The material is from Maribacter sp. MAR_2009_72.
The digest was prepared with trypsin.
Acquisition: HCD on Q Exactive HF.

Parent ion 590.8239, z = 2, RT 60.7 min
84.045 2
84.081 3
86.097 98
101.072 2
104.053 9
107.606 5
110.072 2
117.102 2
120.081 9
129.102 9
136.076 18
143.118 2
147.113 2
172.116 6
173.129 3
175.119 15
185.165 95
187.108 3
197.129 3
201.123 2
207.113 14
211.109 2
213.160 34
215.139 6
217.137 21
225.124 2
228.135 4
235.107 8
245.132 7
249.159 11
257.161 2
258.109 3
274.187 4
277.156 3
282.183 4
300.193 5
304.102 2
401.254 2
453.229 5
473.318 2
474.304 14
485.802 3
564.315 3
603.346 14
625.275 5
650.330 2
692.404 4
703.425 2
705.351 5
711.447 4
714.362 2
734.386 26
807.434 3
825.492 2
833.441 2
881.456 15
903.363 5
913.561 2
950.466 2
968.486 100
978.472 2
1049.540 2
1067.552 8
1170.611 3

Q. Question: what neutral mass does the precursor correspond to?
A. 1179.633 Da; that is (m/z − 1.00728) times 2.

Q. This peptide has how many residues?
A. 10 residues long.

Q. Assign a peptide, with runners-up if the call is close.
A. {"IVSFMESIVR": "99%"}

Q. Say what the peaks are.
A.
84.045	immonium E-18
86.097	immonium L/I
104.053	immonium M
120.081	immonium F
173.129	int SI-28
175.119	y1
185.165	a2
187.108	int VS
201.123	int SI
207.113	int SF-28
213.160	b2
235.107	int SF
257.161	y2-17
274.187	y2
282.183	b3-18
300.193	b3
474.304	y4
603.346	y5
734.386	y6
881.456	y7
968.486	y8
1049.540	y9-18
1067.552	y9
Probably mixed in: MLVQESIYDKFIER (3+), giving b2 245.132, y4 564.315, y5 692.404, y6 807.434, y9 1170.611